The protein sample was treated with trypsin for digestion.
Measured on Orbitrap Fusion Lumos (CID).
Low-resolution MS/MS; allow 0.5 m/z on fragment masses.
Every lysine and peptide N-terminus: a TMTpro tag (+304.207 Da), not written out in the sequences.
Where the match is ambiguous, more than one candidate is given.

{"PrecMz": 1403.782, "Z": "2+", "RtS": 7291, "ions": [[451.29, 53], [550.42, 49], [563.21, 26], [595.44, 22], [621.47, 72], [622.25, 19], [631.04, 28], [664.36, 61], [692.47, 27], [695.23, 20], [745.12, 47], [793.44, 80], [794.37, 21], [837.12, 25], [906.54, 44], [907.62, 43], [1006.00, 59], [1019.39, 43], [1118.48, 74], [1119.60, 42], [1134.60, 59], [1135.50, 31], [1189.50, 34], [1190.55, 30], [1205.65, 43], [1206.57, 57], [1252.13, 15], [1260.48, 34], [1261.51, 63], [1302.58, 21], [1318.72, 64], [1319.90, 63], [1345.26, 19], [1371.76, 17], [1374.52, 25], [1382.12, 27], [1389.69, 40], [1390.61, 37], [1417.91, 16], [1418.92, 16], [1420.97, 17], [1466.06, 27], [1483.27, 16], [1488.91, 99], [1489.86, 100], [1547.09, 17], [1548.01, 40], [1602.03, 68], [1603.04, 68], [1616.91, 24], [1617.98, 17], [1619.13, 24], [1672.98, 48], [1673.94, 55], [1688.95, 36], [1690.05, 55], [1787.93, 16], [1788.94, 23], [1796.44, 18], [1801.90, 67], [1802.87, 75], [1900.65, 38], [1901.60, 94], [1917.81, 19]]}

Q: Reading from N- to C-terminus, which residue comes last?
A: Lysine, K.

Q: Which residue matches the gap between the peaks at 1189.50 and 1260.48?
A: Taking the difference yields 70.98, in agreement with alanine (A), residue mass 71.04.

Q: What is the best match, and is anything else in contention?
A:
  EETPEEVAAEVLAEVITAAVK: confident

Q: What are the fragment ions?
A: {"451.29": "y1 +K", "550.42": "y2 +V", "621.47": "y3 +A", "692.47": "y4 +A", "793.44": "y5 +T", "906.54": "y6 +I", "1134.60": "y8 +EV", "1205.65": "y9 +A", "1318.72": "y10 +L", "1417.91": "y11 +V", "1547.09": "y12 +E", "1688.95": "y14 +AA", "1787.93": "y15 +V", "563.21": "b2 +EE", "664.36": "b3 +T", "1019.39": "b6 +PEE", "1118.48": "b7 +V", "1189.50": "b8 +A", "1260.48": "b9 +A", "1389.69": "b10 +E", "1488.91": "b11 +V", "1672.98": "b13 +LA", "1801.90": "b14 +E", "1371.76": "b10-H2O", "794.37": "y5 M+1", "1119.60": "b7 M+1", "1135.50": "y8 M+1", "1190.55": "b8 M+1", "1319.90": "y10 M+1", "1390.61": "b10 M+1", "1418.92": "y11 M+1", "1489.86": "b11 M+1", "1673.94": "b13 M+1", "1802.87": "b14 M+1"}

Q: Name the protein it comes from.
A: A-kinase anchor protein 8 (Akap8, Q9DBR0), residues 563 to 583.

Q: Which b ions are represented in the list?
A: b2, b3, b6, b7, b8, b9, b10, b11, b13 and b14.

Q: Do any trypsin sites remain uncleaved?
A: Zero.

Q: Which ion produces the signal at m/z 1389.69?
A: The peak at m/z 1389.69 is b10: the first 10 residues (EETPEEVAAE), charge 1+.